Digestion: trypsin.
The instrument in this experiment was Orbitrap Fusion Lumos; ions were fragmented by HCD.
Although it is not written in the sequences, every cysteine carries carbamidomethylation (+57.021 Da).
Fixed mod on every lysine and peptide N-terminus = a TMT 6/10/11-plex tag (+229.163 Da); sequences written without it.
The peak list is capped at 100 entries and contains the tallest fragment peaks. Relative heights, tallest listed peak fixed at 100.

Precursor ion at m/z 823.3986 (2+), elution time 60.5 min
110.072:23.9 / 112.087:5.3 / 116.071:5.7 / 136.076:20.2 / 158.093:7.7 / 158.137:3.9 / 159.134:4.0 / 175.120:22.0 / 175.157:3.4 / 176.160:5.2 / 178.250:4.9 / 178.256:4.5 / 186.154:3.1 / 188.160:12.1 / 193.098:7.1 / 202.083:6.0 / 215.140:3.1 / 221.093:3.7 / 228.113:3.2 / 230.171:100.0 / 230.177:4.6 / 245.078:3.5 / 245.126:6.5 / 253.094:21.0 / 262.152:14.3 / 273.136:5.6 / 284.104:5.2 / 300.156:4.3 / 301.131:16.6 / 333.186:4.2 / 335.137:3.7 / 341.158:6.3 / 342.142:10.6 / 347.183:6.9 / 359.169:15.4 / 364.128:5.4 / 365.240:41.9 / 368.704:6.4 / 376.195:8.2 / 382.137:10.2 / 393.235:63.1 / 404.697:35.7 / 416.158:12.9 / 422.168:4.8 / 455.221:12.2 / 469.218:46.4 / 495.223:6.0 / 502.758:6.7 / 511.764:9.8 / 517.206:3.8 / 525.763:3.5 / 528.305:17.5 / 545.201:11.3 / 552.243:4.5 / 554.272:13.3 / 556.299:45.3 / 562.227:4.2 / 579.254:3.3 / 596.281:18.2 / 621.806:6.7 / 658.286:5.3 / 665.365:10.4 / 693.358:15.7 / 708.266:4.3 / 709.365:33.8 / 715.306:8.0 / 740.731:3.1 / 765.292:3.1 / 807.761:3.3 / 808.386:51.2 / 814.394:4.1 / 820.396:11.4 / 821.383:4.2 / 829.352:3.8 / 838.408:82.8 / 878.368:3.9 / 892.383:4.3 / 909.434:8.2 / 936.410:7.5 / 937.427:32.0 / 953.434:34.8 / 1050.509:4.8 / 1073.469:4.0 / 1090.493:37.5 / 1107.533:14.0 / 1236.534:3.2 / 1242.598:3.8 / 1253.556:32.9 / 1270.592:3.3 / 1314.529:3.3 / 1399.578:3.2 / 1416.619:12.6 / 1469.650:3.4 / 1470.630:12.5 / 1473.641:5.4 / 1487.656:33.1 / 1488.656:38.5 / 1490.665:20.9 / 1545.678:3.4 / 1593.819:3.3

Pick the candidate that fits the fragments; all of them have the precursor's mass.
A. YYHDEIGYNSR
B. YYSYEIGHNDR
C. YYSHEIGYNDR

Choice A (YYHDEIGYNSR). Matched b and y ions by option: 20 for A, 7 for B and 10 for C.

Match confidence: near certain, 99%
Labelled peaks:
230.171 tag ion
838.408 y7+
393.235 b1+
808.386 b4+
469.218 b5++
556.299 b2+
365.240 a1+
1090.493 y9+
953.434 y8+
709.365 y6+
1253.556 y10+
937.427 b5+
110.072 imm. H
175.120 y1+
253.094 internal HD
136.076 imm. Y
596.281 y5+
528.305 a2+
301.131 internal YH
693.358 b3+
359.169 y3-NH3+
262.152 y2+
1107.533 b7+
554.272 b7++
416.158 internal YHD
820.396 y7-H2O+
545.201 internal YHDE
665.365 a3+
382.137 internal HDE
376.195 y3+
909.434 a5+
158.093 y1-NH3+
936.410 y8-NH3+
193.098 internal GY-CO
245.126 y2-NH3+
495.223 internal HDEI
202.083 internal NS
273.136 internal YH-CO
364.128 internal HDE-H2O
112.087 imm. R-NH3
422.168 internal GYNS
1050.509 b6+
300.156 internal EIG
821.383 y7-NH3+
814.394 precursor-H2O++
1073.469 y9-NH3+
1242.598 a8+
335.137 internal GYN
221.093 internal GY
525.763 b6++
245.078 internal DE
1270.592 b8+
579.254 y5-NH3+
1236.534 y10-NH3+